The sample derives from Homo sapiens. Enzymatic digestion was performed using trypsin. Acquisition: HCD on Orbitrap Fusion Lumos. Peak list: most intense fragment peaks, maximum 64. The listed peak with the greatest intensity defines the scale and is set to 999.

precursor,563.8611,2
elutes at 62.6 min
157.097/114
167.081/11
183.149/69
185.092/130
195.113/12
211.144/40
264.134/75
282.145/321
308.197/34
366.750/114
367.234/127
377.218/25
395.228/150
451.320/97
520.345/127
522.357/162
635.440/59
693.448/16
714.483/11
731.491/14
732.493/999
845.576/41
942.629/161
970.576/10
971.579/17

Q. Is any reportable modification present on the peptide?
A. The answer is yes: a TMTpro tag on K8.

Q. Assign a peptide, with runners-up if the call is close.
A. SPPIPLAK(tmtpro)
Estimated confidence: high, 99%

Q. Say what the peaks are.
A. 732.493 [y4] | 282.145 [b3] | 522.357 [y2] | 942.629 [y6] | 395.228 [b4] | 185.092 [b2] | 367.234 [a4] | 520.345 [y7(2+)] | 157.097 [a2] | 366.750 [y4(2+)] | 451.320 [y1] | 264.134 [b3-H2O] | 183.149 [internal PI-CO] | 635.440 [y3] | 845.576 [y5] | 211.144 [internal PI] | 308.197 [internal PPI] | 377.218 [b4-H2O] | 195.113 [internal PP] | 714.483 [y4-H2O] | 167.081 [b2-H2O]